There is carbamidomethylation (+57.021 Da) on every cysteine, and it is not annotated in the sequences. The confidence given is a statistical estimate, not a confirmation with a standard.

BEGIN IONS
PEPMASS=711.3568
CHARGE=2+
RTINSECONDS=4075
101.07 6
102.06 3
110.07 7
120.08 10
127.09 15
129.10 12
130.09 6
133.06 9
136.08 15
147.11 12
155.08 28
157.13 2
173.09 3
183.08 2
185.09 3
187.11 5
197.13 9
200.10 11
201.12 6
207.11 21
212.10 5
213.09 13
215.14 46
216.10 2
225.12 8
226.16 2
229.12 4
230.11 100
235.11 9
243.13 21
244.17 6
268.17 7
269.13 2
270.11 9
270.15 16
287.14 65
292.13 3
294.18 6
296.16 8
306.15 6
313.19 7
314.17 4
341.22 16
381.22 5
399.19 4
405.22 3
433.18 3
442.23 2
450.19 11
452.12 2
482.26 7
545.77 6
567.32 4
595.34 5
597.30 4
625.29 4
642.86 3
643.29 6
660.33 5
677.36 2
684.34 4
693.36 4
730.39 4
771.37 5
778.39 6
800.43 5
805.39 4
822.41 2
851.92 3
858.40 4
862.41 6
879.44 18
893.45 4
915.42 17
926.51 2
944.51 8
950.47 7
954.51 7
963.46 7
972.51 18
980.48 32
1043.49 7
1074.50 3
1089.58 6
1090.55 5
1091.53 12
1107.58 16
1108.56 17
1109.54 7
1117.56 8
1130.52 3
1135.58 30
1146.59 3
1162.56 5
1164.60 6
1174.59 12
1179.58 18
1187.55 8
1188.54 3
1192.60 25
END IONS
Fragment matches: 101.07 [Imm-Q], 102.06 [a1+], 127.09 [int. GP-CO], 133.06 [y1+], 136.08 [Imm-Y], 155.08 [int. GP], 173.09 [int. TA], 200.10 [int. AQ], 207.11 [int. AY-CO], 212.10 [y2-H2O+], 213.09 [y2-NH3+], 215.14 [a2+], 225.12 [b2-H2O+], 230.11 [y2+], 235.11 [int. AY], 243.13 [b2+], 269.13 [y3-H2O+], 270.11 [y3-NH3+], 287.14 [y3+], 292.13 [int. AYG], 296.16 [b3-H2O+], 313.19 [int. LAQ], 314.17 [b3+], 433.18 [y4-NH3+], 442.23 [b4+], 450.19 [y4+], 545.77 [y10-H2O++], 778.39 [y7+], 800.43 [b7+], 862.41 [y8-NH3+], 879.44 [y8+], 954.51 [b9-H2O+], 963.46 [y9-NH3+], 972.51 [b9+], 980.48 [y9+], 1090.55 [y10-H2O+], 1091.53 [y10-NH3+], 1107.58 [a10+], 1108.56 [y10+], 1117.56 [b10-H2O+], 1135.58 [b10+], 1162.56 [y11-NH3+], 1164.60 [a11+], 1174.59 [b11-H2O+], 1179.58 [y11+], 1192.60 [b11+]
Interpretation: ELAQTTRTAYGPN (99%)
Chemical formula: C60H96N18O22 | Monoisotopic mass: 1420.6947 Da | Cleavages seen: 10 of 12 | Organism: Homo sapiens

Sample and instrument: Organism(s): Homo sapiens. Sample details: material: colorectal tissue, microdissected cells (FFPE); clinical group: cancer. Precursors were fragmented using HCD.